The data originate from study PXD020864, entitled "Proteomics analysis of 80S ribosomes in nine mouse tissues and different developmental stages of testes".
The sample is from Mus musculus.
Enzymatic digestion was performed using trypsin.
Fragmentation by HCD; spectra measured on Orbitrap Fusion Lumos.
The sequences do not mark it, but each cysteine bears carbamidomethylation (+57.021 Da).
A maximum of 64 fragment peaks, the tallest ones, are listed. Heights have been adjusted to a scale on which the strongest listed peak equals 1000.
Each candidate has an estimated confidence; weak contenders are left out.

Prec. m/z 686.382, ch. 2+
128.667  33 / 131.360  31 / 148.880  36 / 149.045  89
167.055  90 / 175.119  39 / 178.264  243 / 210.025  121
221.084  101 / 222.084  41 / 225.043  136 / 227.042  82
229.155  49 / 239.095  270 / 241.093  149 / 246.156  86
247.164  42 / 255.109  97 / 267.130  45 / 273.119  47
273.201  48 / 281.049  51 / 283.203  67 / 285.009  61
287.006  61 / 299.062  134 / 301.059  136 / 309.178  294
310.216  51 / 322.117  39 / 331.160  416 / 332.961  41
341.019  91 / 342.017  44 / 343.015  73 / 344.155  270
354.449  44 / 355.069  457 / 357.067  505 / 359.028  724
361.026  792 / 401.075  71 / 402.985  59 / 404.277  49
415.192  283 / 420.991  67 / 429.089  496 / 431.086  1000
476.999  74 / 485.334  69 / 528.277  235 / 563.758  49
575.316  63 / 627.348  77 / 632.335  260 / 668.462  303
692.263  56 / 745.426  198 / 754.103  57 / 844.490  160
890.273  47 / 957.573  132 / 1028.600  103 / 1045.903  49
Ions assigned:
* 175.119 = y1+
* 246.156 = y2+
* 575.316 = y5+
* 632.335 = y6+
* 745.426 = y7+
* 844.490 = y8+
* 957.573 = y9+
* 1028.600 = y10+
* 273.119 = b2+
* 344.155 = b3+
* 415.192 = b4+
* 528.277 = b5+
* 627.348 = b6+
* 255.109 = b2-H2O+
Candidate peptides:
- [+43.0058]-TQAALVLGSLEAR (0.90)
Elemental formula: C58H102N18O20
Backbone bonds with an ion: 9 of 12
Source protein: Formimidoyltransferase-cyclodeaminase (Ftcd, Q91XD4)
Protein positions: 527-539
Protein's organism: Mus musculus
Neutral mass: 1370.749 Da
Order not shown by the fragments: T1-Q2, S9-E11